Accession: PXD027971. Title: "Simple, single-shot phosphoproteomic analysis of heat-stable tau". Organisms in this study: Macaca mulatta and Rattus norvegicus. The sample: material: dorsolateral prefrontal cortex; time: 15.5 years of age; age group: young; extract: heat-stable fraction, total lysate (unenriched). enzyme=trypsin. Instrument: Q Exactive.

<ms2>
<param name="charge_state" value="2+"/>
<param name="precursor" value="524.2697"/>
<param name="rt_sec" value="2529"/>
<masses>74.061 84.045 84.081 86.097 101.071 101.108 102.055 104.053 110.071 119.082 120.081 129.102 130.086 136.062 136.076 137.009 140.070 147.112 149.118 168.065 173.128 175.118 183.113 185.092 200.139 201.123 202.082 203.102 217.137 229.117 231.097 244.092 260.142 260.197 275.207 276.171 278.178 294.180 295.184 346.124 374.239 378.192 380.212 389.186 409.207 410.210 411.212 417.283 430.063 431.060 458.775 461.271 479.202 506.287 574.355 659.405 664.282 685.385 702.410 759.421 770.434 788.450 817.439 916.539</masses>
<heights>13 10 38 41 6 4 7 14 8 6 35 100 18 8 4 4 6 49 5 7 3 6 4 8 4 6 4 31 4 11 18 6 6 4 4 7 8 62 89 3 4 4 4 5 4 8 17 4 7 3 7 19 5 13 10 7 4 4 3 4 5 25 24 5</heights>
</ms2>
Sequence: TEQDLLSNK (50%) or TEDQLLSNK (45%)
Measured neutral mass: 1046.525 Da
Fragment matches, taking the likeliest candidate: a1 74.061 | immonium E-H2O 84.045 | immonium K-NH3 84.081 | immonium L/I 86.097 | immonium Q 101.071 | immonium K 101.108 | immonium E 102.055 | y1-H2O 129.102 | y1-NH3 130.086 | y1 147.112 | a2 203.102 | b2 231.097 | y4 461.271 | y5 574.355 | y7 817.439
Likely co-fragmented peptide: MKELEAAKK, charge 2, m/z 524.30; its peaks: b2 260.142 | y2 275.207 | b3 389.186 | y4 417.283 | y6 659.405 | y7 788.450 | y8 916.539